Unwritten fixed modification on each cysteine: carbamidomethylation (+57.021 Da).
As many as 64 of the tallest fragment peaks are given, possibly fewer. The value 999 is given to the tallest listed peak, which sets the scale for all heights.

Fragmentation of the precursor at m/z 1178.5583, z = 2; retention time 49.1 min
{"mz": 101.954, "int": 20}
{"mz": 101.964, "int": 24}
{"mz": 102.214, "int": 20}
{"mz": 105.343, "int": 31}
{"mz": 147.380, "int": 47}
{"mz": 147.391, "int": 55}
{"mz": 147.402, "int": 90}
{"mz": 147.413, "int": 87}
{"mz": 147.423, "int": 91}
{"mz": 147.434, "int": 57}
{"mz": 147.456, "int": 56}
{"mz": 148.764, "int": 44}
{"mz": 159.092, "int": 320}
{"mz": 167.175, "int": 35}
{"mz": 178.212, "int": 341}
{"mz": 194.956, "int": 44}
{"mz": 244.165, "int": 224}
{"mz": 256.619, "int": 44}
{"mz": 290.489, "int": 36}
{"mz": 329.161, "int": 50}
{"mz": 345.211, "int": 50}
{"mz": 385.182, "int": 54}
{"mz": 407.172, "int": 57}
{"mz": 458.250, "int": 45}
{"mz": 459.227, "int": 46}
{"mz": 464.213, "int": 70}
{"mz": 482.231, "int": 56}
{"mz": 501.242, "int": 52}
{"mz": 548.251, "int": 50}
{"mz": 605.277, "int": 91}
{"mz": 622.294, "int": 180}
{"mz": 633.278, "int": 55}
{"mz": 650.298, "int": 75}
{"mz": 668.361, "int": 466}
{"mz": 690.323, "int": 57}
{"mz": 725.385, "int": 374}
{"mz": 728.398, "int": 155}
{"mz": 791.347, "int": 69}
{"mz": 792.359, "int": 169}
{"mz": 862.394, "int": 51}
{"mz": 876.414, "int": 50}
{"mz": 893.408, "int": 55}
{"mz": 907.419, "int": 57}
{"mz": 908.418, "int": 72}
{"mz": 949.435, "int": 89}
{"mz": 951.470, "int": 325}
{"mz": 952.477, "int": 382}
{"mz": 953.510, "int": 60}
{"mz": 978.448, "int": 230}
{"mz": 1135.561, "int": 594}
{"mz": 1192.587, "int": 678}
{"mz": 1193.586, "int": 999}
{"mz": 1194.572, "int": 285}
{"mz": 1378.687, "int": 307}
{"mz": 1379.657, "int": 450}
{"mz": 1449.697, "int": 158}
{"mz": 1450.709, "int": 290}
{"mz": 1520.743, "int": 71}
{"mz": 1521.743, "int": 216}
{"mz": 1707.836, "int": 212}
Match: YGWSGVWAAWGPSPEGPPETPK (high)
Elemental formula: C112H150N26O31 | Theoretical neutral mass: 2355.0960 Da | Error: +2.6 ppm | Cleavages seen: 12 of 21
Fragment annotation:
  1193.59 y12 isotope
  1192.59 y12
  1135.56 y11
  668.36 y6
  952.48 y9 isotope
  725.39 y7
  951.47 y9
  159.09 imm. W
  1378.69 y13
  1194.57 y12 2nd isotope
  978.45 b9
  244.17 y2
  622.29 a6
  1449.70 y14
  650.30 b6
  1520.74 y15
  407.17 b3
  907.42 b8
  345.21 y3
  329.16 internal WAA

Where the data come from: Instrument: Orbitrap Fusion ETD; fragmentation: HCD. Material: synthetic peptides.